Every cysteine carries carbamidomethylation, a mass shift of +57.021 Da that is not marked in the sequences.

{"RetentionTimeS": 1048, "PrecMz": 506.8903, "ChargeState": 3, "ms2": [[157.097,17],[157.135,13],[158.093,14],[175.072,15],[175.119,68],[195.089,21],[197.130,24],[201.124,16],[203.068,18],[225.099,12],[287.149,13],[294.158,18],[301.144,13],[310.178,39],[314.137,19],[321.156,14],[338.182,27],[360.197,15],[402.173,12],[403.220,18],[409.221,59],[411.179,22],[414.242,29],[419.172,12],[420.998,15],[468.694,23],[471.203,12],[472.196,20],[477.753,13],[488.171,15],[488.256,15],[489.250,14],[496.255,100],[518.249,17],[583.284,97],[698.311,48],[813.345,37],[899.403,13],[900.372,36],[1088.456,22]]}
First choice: VGHHSTSDDSSAYR 0.99
Modified residues: none
Precursor error: -0.3 ppm
Bond coverage: 12 of 13
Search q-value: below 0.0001
Observed mass: 1517.649 Da
Peak identities: 496.255 [y4], 583.284 [y5], 175.119 [y1], 409.221 [y3], 698.311 [y6], 813.345 [y7], 900.372 [y8], 338.182 [y2], 468.694 [b9(2+)], 1088.456 [y10], 411.179 [b8(2+)], 195.089 [internal GH], 203.068 [internal SD], 294.158 [b3], 157.097 [b2], 518.249 [b5], 175.072 [internal SS], 321.156 [y2-NH3], 158.093 [y1-NH3], 301.144 [b6-H2O(2+)], 225.099 [internal HS], 402.173 [b8-H2O(2+)]

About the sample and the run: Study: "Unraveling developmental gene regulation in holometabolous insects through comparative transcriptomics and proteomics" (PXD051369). Sample: Bombyx mori. Experimental condition: material: whole animal; time: pupa, day 3 post-pupation; stage: pupa. Cleavage enzyme: trypsin. Acquisition details: instrument Orbitrap Exploris 480, fragmentation HCD.